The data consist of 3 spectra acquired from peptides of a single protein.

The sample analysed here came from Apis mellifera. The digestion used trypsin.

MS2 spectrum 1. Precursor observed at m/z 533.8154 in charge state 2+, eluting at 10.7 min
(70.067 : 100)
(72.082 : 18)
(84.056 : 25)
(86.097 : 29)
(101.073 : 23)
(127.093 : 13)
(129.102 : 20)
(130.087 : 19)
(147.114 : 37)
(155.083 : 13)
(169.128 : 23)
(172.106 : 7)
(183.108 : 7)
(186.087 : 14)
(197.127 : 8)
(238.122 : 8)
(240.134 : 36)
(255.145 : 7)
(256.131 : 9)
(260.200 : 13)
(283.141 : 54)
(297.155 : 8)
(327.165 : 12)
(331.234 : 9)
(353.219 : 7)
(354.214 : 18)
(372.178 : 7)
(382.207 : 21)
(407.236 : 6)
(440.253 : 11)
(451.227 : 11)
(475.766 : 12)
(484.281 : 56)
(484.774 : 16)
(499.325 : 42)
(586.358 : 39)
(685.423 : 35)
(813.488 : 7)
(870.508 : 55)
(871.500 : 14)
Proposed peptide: VPGQVSPAALK (99%)
Matched peaks: {"147.114": "y1", "260.200": "y2", "331.234": "y3", "499.325": "y5", "586.358": "y6", "685.423": "y7", "813.488": "y8", "407.236": "y8++", "870.508": "y9", "484.281": "y10++", "197.127": "b2", "382.207": "b4", "129.102": "y1-H2O", "130.087": "y1-NH3", "475.766": "y10-NH3++", "169.128": "a2", "354.214": "a4", "155.083": "internal PG", "186.087": "internal GQ", "238.122": "internal SPA-H2O", "240.134": "internal PAA", "256.131": "internal SPA", "283.141": "internal PGQ", "327.165": "internal SPAA", "353.219": "internal PAAL", "70.067": "imm P", "72.082": "imm V", "86.097": "imm L/I", "101.073": "imm Q", "484.774": "y10++ isotope", "871.500": "y9 isotope"}

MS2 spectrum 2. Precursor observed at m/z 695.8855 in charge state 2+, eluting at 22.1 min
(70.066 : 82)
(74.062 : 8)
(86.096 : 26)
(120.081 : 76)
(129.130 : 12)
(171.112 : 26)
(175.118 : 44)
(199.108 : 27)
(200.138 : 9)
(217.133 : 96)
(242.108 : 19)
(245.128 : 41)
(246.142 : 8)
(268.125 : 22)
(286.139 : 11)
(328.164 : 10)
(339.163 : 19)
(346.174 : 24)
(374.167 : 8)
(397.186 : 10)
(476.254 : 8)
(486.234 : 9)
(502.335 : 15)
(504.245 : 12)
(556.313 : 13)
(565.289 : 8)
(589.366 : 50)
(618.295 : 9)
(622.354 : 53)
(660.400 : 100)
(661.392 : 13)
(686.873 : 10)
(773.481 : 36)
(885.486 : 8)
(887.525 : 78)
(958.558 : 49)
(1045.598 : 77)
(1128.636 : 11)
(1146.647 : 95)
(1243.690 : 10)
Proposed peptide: FPTSANIASTLLR (99%)
Matched peaks: {"175.118": "y1", "502.335": "y4", "589.366": "y5", "660.400": "y6", "773.481": "y7", "887.525": "y8", "958.558": "y9", "1045.598": "y10", "1146.647": "y11", "1243.690": "y12", "622.354": "y12++", "245.128": "b2", "346.174": "b3", "504.245": "b5", "618.295": "b6", "1128.636": "y11-H2O", "328.164": "b3-H2O", "486.234": "b5-H2O", "217.133": "a2", "476.254": "a5", "686.873": "p-H2O++", "171.112": "internal PT-CO", "199.108": "internal PT", "268.125": "internal PTS-H2O", "286.139": "internal PTS", "374.167": "internal TSAN", "70.066": "imm P", "74.062": "imm T", "86.096": "imm L/I", "120.081": "imm F", "661.392": "y6 isotope"}

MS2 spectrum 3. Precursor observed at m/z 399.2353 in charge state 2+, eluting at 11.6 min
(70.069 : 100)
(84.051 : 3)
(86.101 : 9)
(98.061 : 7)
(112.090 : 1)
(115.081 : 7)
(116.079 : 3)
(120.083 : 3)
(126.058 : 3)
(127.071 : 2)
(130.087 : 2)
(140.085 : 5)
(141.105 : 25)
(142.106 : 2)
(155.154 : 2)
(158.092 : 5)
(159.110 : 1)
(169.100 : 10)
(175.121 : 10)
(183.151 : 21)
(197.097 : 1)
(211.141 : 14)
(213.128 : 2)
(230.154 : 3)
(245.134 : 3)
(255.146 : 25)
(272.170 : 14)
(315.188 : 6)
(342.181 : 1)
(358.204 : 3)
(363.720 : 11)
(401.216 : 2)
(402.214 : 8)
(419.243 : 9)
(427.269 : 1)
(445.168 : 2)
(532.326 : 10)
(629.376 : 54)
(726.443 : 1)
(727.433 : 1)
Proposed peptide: APPLFPR (99%)
Matched peaks: {"175.121": "y1", "272.170": "y2", "419.243": "y3", "532.326": "y4", "629.376": "y5", "315.188": "y5++", "726.443": "y6", "363.720": "y6++", "169.100": "b2", "158.092": "y1-NH3", "255.146": "y2-NH3", "402.214": "y3-NH3", "141.105": "a2", "183.151": "internal PL-CO", "211.141": "internal PL", "245.134": "internal FP", "112.090": "imm R-NH3", "120.083": "imm F", "142.106": "a2 isotope"}

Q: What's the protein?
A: Uncharacterized protein LOC408660 isoform X1 (408660, A0A7M7M0C7).

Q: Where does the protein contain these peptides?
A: APPLFPR (75-81), FPTSANIASTLLR (112-124), VPGQVSPAALK (249-259).

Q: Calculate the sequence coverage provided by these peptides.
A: 31 of 338 amino acid residues (9%).